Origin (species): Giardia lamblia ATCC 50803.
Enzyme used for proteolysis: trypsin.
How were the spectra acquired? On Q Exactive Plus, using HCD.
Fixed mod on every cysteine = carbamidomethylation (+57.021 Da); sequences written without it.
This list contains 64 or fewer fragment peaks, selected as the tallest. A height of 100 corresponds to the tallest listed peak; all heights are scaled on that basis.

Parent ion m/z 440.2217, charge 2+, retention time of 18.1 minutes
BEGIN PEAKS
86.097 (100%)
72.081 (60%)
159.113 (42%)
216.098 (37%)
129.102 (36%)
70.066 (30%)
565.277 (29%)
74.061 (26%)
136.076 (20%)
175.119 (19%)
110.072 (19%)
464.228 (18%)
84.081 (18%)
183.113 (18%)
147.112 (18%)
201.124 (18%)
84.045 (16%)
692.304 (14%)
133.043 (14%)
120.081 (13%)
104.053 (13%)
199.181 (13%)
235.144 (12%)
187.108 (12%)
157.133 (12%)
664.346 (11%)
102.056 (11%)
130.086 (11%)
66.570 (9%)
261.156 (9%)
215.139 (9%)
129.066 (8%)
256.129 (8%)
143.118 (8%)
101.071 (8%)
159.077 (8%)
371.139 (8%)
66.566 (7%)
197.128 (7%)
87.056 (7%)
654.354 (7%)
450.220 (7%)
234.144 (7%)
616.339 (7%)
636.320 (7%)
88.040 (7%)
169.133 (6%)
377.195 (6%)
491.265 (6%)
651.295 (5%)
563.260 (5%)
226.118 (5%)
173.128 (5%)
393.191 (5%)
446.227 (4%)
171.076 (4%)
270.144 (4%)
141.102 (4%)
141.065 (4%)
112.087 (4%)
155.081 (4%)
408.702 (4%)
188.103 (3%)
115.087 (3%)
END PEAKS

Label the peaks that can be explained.
175.119 is y1 +R | 393.191 is y3 +MS | 464.228 is y4 +A | 565.277 is y5 +T | 664.346 is y6 +V | 216.098 is b2 +TN | 74.061 is a1 | 188.103 is a2 | 72.081 is imm. V | 87.056 is imm. N | 104.053 is imm. M | 112.087 is imm. R-NH3

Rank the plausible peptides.
TNVTAMSR [firm]

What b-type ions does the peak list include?
b2.

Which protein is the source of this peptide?
malate dehydrogenase (GL50803_003331, E2RU65, Giardia intestinalis), residues 151 to 158.

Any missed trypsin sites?
No, none.

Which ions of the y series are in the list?
y1, y3, y4, y5 and y6.